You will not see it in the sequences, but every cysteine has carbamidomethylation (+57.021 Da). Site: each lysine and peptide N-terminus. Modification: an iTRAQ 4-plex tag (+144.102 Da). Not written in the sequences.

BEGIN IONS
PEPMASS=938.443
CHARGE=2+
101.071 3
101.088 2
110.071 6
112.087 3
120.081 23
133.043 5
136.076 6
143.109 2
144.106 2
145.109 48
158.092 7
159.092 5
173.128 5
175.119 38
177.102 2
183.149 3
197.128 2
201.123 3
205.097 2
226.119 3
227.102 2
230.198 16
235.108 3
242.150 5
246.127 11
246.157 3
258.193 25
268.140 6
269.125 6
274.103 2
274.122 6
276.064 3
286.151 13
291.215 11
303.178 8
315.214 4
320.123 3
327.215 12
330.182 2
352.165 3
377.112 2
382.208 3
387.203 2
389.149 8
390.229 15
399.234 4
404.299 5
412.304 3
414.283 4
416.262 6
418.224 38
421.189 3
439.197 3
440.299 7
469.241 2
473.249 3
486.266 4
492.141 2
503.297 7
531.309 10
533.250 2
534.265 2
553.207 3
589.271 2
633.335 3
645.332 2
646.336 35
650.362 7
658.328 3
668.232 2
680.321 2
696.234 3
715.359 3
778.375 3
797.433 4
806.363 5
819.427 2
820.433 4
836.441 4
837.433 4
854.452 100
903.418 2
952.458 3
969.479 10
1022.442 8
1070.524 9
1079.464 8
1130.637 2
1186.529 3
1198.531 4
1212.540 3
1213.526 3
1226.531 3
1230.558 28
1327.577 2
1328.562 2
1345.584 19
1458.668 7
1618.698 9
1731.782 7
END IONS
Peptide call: LCIDCTDGFFSLQR, confident, 99%
PTMs: only the fixed ones
Chemical formula: C78[13C]3H126N21[15N]O25S2
Theoretical neutral mass: 1874.8777 Da
Intensity explained: 80%
Bond coverage: 13 of 13
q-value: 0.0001
Protein: Protein disulfide isomerase Creld2 (Creld2, Q9CYA0)
Position in protein: 174-187
Peptide ends: one end was not made by the enzyme
Annotated peaks:
854.452 y7+
145.109 cleaved tag
175.119 y1+
418.224 b2+
646.336 b4+
1230.558 y10+
258.193 b1+
120.081 immonium F
1345.584 y11+
230.198 a1+
390.229 a2+
286.151 y2-NH3+
246.127 int(CI-CO)
531.309 b3+
969.479 y8+
1618.698 y13+
1070.524 y9+
1022.442 b7+
389.149 int(CID)
1079.464 b8+
303.178 y2+
1458.668 y12+
503.297 y4+
158.092 y1-NH3+
650.362 y5+
416.262 y3+
274.122 int(CI)
133.043 immonium C(cam)
173.128 int(SL-CO)
806.363 b5+
242.150 int(LQ)
399.234 y3-NH3+
837.433 y7-NH3+
797.433 y6+
836.441 y7-H2O+
1198.531 a9+
486.266 y4-NH3+
439.197 int(GFFS)
633.335 y5-NH3+
352.165 int(GFF)
235.108 int(FS)
201.123 int(SL)
276.064 int(DC)
320.123 int(DGF)
778.375 a5+
101.071 immonium Q
1213.526 y10-NH3+
1226.531 b9+
1212.540 y10-H2O+
112.087 immonium R-NH3
952.458 y8-NH3+
177.102 int(GF-CO)
377.112 int(DCT)
1328.562 y11-NH3+
274.103 int(TDG)
205.097 int(GF)
492.141 int(DCTD)
1327.577 y11-H2O+

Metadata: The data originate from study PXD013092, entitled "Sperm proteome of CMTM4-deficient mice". The sample was obtained from Mus musculus. Sample details: material: sperm; itraq mix: Cmtm4 knockout and wild type. Protease used: trypsin. Measured on Q Exactive.